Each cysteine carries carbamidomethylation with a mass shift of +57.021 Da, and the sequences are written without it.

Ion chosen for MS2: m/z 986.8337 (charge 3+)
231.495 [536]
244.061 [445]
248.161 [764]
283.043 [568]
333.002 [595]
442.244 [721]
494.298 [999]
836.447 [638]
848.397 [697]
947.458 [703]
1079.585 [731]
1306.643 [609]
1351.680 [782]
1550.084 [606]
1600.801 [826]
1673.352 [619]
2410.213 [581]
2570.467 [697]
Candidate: TVCPNLYVVAELFTGSEELDNIFVTK
Assignment confidence: 0.60
Not ruled out: other (0.40)
What each peak is: 248.161 = y2, 494.298 = y4, 836.447 = y7, 848.397 = b7, 947.458 = b8, 1351.680 = y12

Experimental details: The biological source of the sample is Sparus aurata. Conditions of this sample: material: liver; trial: net handling; time: 45 days. Digestion enzyme: trypsin. Spectra from Q Exactive.